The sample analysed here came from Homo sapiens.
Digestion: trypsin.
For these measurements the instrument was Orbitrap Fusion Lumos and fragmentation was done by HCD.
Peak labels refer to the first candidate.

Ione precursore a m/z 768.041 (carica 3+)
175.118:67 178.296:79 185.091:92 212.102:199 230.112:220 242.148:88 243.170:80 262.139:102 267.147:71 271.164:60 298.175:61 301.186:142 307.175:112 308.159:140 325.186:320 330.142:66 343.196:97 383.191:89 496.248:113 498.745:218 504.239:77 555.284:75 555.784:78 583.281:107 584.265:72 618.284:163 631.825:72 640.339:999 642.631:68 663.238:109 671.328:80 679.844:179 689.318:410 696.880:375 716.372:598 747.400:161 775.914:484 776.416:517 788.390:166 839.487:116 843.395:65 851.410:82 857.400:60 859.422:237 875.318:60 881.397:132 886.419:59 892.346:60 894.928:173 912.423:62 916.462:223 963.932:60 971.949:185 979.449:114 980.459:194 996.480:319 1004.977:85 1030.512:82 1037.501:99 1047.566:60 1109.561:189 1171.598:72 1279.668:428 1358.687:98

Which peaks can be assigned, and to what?
* 212.102 = b2-H2O
* 230.112 = b2
* 242.148 = int(AVA)
* 262.139 = y2
* 325.186 = b3-H2O
* 343.196 = b3
* 383.191 = b4-NH3
* 496.248 = b5-H2O
* 498.745 = y9²⁺
* 504.239 = y4
* 555.284 = y10²⁺
* 555.784 = y10²⁺ isotope
* 583.281 = b6-H2O
* 584.265 = b6-NH3
* 618.284 = y5
* 631.825 = y12-NH3²⁺
* 640.339 = y12²⁺
* 689.318 = y6
* 696.880 = y13²⁺
* 747.400 = y14²⁺
* 775.914 = y15²⁺
* 776.416 = y15²⁺ isotope
* 788.390 = y7
* 851.410 = y16²⁺
* 859.422 = y8
* 886.419 = y17-NH3²⁺
* 892.346 = b9-H2O
* 894.928 = y17²⁺
* 971.949 = y19-NH3²⁺
* 979.449 = y9-NH3
* 980.459 = y19²⁺
* 996.480 = y9
* 1109.561 = y10
* 1279.668 = y12

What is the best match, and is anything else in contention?
QTIGNSC[Trioxidation]GTIGLIHAVANNQDK
P(correct): 90%

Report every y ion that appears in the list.
y2, y4, y5, y6, y7, y8, y9, y10, y12, y13, y14, y15, y16, y17 and y19.

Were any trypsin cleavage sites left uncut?
None were missed.

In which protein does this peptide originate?
Ubiquitin carboxyl-terminal hydrolase isozyme L1 (UCHL1, P09936), residues 84 to 105.

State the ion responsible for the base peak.
For m/z 640.339, the assignment is y12²⁺: the last 12 residues (GLIHAVANNQDK), charge 2+.